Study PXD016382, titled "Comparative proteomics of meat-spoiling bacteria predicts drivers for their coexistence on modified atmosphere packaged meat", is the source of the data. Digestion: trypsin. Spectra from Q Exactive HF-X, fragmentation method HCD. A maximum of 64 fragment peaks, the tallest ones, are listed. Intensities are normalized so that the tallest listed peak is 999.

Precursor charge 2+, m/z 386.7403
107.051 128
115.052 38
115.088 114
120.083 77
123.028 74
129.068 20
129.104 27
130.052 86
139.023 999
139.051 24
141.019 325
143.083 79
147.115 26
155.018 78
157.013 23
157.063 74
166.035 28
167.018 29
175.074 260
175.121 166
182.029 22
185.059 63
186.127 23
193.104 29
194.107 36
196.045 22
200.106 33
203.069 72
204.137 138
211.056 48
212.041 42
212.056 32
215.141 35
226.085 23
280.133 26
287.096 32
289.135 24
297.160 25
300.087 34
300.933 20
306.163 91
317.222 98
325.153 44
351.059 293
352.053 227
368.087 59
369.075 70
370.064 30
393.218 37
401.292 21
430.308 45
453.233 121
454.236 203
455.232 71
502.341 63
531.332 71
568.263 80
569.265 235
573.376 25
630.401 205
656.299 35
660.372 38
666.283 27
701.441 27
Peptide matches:
1. AAGATILR - 90%
Monoisotopic mass: 771.4603 Da
Precursor error: +7.4 ppm
Intensity explained: 13%
Cleavages seen: 6 of 7
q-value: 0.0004
Order not shown by the fragments: none
Peak identities: 630.40 y6; 175.12 y1; 115.09 a2; 143.08 b2; 502.34 y4; 200.11 b3; 701.44 y7; 573.38 y5; 401.29 y3